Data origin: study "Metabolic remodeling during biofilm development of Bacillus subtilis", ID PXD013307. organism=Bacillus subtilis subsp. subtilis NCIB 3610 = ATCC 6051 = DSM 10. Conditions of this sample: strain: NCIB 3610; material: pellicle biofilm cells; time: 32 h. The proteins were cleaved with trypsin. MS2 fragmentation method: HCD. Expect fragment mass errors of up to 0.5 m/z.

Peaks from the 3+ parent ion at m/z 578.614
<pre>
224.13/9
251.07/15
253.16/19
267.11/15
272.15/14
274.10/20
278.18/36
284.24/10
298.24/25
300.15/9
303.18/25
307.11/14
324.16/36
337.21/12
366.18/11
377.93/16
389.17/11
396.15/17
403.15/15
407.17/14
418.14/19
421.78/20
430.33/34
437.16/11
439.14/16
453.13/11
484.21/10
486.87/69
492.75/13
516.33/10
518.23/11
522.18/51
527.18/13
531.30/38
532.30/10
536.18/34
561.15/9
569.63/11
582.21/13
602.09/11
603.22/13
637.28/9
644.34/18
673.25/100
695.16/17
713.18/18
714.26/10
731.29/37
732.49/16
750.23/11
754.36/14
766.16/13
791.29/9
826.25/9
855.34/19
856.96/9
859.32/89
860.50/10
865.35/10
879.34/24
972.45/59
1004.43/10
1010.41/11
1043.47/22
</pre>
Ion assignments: y(2) +RK 303.18, y(3) +D 418.14, y(4) +L 531.30, y(5) +L 644.34, y(6) +S 731.29, y(9) +SGE 1004.43, b(2) +WH 324.16, b(3) +D 439.14, b(5)-NH3 713.18, b(4) or b(10)(2+) 602.09, y(4) M+1 532.30, b(5)-NH3 M+1 714.26
ID: WHDYQSGESLLDRK
Certainty: secure, 99%
Calculated monoisotopic mass: 1732.8169 Da | Matched intensity: 19% | Bonds covered: 8 of 13 | From protein: Zinc chaperone YciC (yciC, P94400) | Position in protein: 142-155 | Organism: Bacillus subtilis | Measured neutral mass: 1732.820 Da | Cleavage: one end was not made by the enzyme